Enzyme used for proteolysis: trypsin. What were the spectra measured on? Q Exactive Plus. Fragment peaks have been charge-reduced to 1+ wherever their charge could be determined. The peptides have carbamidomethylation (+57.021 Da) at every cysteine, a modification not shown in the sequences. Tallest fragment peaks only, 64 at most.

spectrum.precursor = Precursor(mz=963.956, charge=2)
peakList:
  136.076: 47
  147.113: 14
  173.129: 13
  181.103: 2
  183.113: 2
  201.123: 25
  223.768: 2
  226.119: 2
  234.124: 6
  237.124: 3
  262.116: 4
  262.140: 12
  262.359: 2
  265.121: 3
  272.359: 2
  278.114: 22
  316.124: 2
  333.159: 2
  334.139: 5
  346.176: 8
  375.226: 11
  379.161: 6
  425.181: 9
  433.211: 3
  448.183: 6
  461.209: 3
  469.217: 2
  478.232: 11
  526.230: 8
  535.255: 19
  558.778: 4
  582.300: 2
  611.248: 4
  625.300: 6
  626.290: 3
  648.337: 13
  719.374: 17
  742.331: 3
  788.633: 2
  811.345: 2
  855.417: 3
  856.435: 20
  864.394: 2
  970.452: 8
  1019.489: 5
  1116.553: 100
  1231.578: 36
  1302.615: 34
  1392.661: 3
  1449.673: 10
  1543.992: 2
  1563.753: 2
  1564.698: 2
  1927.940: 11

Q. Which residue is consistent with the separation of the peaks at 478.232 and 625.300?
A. The gap equals 147.068 and corresponds to phenylalanine (F), which has a residue mass of 147.068.

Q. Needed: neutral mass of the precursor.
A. The neutral mass is 1925.897 Da, from (m/z − 1.00728) × 2.

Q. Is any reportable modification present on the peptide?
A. Negative.

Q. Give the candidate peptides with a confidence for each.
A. VTYNFADPYHALCLDK
Probability correct: 99%
Could also be: -

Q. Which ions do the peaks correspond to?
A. 136.08 -> imm(Y); 147.11 -> y1; 173.13 -> a2; 183.11 -> b2-H2O; 201.12 -> b2; 234.12 -> int. NF-CO; 237.12 -> int. TY-CO; 262.12 -> int. NF; 262.14 -> y2; 265.12 -> int. TY; 278.11 -> int. YN; 333.16 -> int. NFA; 334.14 -> int. FAD; 346.18 -> b3-H2O; 375.23 -> y3; 379.16 -> int. TYN; 425.18 -> int. YNF; 448.18 -> int. NFAD; 461.21 -> b4-NH3; 469.22 -> int. PYHA; 478.23 -> b4; 526.23 -> int. TYNF; 535.26 -> y4; 558.78 -> y9++; 582.30 -> int. PYHAL; 625.30 -> b5; 648.34 -> y5; 719.37 -> y6; 742.33 -> int. PYHALC; 856.44 -> y7; 1019.49 -> y8; 1116.55 -> y9; 1231.58 -> y10; 1302.62 -> y11; 1392.66 -> b12; 1449.67 -> y12